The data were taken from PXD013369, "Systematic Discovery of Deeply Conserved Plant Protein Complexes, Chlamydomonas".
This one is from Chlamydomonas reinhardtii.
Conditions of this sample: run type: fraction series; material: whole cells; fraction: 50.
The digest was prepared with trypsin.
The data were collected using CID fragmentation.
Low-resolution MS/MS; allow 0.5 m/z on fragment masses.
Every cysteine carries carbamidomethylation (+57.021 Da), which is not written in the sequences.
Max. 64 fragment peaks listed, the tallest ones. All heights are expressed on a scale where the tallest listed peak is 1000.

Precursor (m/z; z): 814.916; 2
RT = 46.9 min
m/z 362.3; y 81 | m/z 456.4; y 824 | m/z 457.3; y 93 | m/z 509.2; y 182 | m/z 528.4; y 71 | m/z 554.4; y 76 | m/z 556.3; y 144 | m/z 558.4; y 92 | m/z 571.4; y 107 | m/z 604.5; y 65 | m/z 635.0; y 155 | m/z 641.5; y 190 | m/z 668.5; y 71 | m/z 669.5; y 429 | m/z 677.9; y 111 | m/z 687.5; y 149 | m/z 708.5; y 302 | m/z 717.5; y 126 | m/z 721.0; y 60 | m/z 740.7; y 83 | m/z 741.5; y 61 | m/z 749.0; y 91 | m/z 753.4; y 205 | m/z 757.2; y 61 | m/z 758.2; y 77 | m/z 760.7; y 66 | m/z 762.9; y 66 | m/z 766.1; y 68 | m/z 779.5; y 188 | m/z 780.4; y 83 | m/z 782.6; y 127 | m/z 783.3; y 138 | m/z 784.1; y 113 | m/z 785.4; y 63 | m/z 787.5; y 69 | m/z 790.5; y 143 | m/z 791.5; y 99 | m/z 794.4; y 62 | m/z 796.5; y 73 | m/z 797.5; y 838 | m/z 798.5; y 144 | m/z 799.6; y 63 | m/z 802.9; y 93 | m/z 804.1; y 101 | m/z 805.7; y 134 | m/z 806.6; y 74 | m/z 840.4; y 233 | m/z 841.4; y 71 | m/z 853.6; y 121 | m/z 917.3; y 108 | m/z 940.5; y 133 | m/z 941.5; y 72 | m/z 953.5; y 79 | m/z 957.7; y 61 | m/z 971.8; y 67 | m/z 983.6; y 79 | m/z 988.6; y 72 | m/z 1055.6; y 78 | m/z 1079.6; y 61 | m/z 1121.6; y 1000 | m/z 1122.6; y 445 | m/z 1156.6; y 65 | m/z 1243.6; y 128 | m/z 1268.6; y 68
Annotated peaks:
641.5: b7
717.5: y7
785.4: a9
796.5: b9-NH3
805.7: p-H2O(2+)
917.3: y9
983.6: b11
988.6: y10
Peptide: IDAQAAAATVAAAEAER
How sure: 90%
From protein: Uncharacterized protein (CHLRE_06g307250v5, A0A2K3DRE9)
Location: 1049-1065
Taxon: Chlamydomonas reinhardtii
Neutral mass: 1627.817 Da